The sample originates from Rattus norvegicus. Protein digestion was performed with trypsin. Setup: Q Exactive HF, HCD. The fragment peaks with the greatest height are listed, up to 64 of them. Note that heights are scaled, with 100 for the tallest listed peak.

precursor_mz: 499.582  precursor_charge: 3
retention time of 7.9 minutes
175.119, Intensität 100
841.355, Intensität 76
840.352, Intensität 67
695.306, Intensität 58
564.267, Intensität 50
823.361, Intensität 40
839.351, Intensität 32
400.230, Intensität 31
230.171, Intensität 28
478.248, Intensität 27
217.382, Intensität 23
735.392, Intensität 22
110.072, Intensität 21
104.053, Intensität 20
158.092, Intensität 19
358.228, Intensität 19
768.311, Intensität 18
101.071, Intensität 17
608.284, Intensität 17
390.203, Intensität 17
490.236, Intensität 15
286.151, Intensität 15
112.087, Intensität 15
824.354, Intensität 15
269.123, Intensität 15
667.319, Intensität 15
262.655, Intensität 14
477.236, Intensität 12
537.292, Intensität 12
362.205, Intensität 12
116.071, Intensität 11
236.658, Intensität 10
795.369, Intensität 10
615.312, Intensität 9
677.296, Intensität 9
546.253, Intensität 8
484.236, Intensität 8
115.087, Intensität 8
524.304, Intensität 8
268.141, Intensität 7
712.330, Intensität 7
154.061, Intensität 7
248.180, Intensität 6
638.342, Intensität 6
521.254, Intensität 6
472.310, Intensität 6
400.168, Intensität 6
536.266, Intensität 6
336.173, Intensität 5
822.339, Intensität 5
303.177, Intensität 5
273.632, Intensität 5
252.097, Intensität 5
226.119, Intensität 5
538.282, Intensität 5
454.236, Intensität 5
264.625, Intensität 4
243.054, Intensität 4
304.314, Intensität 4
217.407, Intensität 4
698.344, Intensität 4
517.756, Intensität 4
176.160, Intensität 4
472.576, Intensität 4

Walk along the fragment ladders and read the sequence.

For precursor m/z 499.582 and charge 3+: neutral mass 1495.724 Da.

y-ion ladder, read starting at the C-terminus, from H2O plus a proton (19.018):
y1 175.119: +156.101 = R
y2 303.177: +128.058 = Q
y3 400.230: +97.053 = P
y4 537.292: +137.062 = H
y5 638.342: +101.050 = T
y6 735.392: +97.050 = P
MH+ minus the last y ion: 761.34 = a gap of unknown composition

The b series is read from the N-terminus and starts from a proton (1.007):
b1 358.228: +357.221 = Q with the terminal +229.16
b3 615.312: +257.084 = perhaps C(+57.02) + P, or E + Q (order unknown)

b 615.312 plus y 735.392 differs from the neutral mass plus two protons by 147.03 = M(+15.99)

Sequence with mass gaps: [+229.1629]-Q<gap 257.084>M[+15.9949]PTHPQR.

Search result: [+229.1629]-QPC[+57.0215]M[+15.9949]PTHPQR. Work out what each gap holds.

257.084 Da is PC[+57.0215], whose residues add up to 257.083.
The peptide's calculated mass is 1495.723 Da.

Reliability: 98%
What each peak is: 175.119 = y1; 303.177 = y2; 400.230 = y3; 537.292 = y4; 638.342 = y5; 735.392 = y6; 358.228 = b1; 615.312 = b3; 158.092 = y1-NH3; 286.151 = y2-NH3; 478.248 = parent-CH4SO^3; 101.071 = imm Q; 104.053 = imm M; 110.072 = imm H; 112.087 = imm R-NH3; 230.171 = cleaved tag